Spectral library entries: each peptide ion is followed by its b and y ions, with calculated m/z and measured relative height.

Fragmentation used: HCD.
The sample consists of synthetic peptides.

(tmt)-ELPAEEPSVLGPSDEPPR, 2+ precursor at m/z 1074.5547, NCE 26
359.213 ... 30 b1
369.224 ... 60 y3
472.297 ... 100 b2
498.267 ... 70 y4
769.429 ... 20 b5
854.400 ... 10 y8
898.472 ... 40 b6
1066.553 ... 10 y10
1250.638 ... 20 y12
1676.813 ... 10 y16

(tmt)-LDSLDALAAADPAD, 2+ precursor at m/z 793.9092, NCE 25
205.082 ... 3 y2
302.135 ... 100 y3
417.162 ... 20 y4
458.281 ... 3 b2
488.199 ... 3 y5
559.236 ... 5 y6
630.273 ... 4 y7
658.397 ... 1 b4
773.424 ... 5 b5
844.461 ... 13 b6
957.545 ... 15 b7
1028.583 ... 14 b8
1099.620 ... 13 b9
1170.657 ... 17 b10
1285.684 ... 58 b11

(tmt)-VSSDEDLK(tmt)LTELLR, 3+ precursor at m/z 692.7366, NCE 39
175.119 ... 64 y1
288.203 ... 6 y2
329.239 ... 32 b1
401.287 ... 24 y3
416.271 ... 10 b2
503.303 ... 2 b3
530.330 ... 4 y4
551.363 ... 8 y7²⁺
607.905 ... 100 y8²⁺
618.330 ... 38 b4
631.377 ... 8 y5
665.419 ... 12 y9²⁺
666.874 ... 36 b8²⁺
723.416 ... 12 b9²⁺
729.940 ... 30 y10²⁺
744.461 ... 12 y6
747.372 ... 8 b5
773.940 ... 10 b10²⁺
787.454 ... 2 y11²⁺
830.970 ... 4 y12²⁺
838.461 ... 42 b11²⁺
862.399 ... 50 b6
874.486 ... 30 y13²⁺
895.003 ... 18 b12²⁺
951.545 ... 20 b13²⁺
975.483 ... 4 b7
1101.719 ... 2 y7

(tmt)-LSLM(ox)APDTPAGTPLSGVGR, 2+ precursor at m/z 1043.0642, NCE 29
175.119 ... 2 y1
232.140 ... 1 y2
343.254 ... 10 b1
388.230 ... 2 y4
430.286 ... 8 b2
475.262 ... 2 y5
543.370 ... 8 b3
685.399 ... 7 y7
690.406 ... 7 b4
761.443 ... 8 b5
843.468 ... 2 y9
973.523 ... 9 b7
1011.558 ... 100 y11
1074.570 ... 4 b8
1112.606 ... 26 y12
1227.633 ... 2 y13
1242.660 ... 1 b10
1324.686 ... 20 y14
1395.723 ... 9 y15
1400.729 ... 2 b12
1542.758 ... 2 y16
1742.874 ... 3 y18

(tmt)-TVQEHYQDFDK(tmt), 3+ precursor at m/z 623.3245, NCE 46
331.218 ... 49 b1
376.276 ... 59 y1
412.727 ... 17 b5²⁺
430.286 ... 65 b2
491.303 ... 16 y2
494.258 ... 3 b6²⁺
558.345 ... 96 b3
638.371 ... 20 y3
687.387 ... 100 b4
753.398 ... 14 y4
824.446 ... 6 b5
881.457 ... 5 y5
1044.520 ... 3 y6

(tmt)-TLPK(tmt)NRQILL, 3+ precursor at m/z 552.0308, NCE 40
132.102 ... 19 y1
245.186 ... 27 y2
331.218 ... 87 b1
444.302 ... 86 b2
449.810 ... 100 b4²⁺
506.831 ... 41 b5²⁺
557.369 ... 6 y7²⁺
584.882 ... 54 b6²⁺
605.895 ... 84 y8²⁺
642.430 ... 8 y5
648.911 ... 10 b7²⁺
662.437 ... 33 y9²⁺
705.453 ... 16 b8²⁺
756.473 ... 8 y6
761.995 ... 8 b9²⁺
1210.783 ... 16 y8

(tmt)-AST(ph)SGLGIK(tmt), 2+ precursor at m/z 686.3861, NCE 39
301.207 ... 73 b1
376.276 ... 100 y1
388.239 ... 31 b2
489.360 ... 19 y2
546.381 ... 52 y3
569.253 ... 1 b3
659.465 ... 13 y4
713.307 ... 2 b5
716.487 ... 23 y5
803.519 ... 33 y6
826.391 ... 3 b6
883.412 ... 1 b7

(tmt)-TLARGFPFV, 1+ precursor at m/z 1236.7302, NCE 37
265.155 ... 13 y2
331.218 ... 91 b1
362.207 ... 31 y3
444.302 ... 100 b2
509.276 ... 6 y4
515.339 ... 75 b3
671.440 ... 50 b4
722.398 ... 12 y6
728.462 ... 16 b5
793.436 ... 7 y7
875.530 ... 12 b6
906.520 ... 9 y8
1119.651 ... 12 b8

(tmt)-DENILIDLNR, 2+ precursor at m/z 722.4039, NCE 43
175.119 ... 85 y1
289.162 ... 10 y2
345.197 ... 48 b1
402.246 ... 100 y3
474.240 ... 27 b2
517.273 ... 11 y4
588.283 ... 83 b3
701.367 ... 48 b4
743.441 ... 5 y6
814.451 ... 24 b5
927.535 ... 3 b6
970.568 ... 4 y8
1042.562 ... 8 b7
1099.611 ... 5 y9

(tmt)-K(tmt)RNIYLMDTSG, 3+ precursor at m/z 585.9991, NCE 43
163.071 ... 57 y2
264.119 ... 3 y3
294.218 ... 3 b1²⁺
372.268 ... 7 b2²⁺
429.290 ... 26 b3²⁺
485.832 ... 33 b4²⁺
567.363 ... 100 b5²⁺
587.428 ... 4 b1
623.905 ... 45 b6²⁺
689.426 ... 17 b7²⁺
746.939 ... 45 b8²⁺
1133.719 ... 3 b5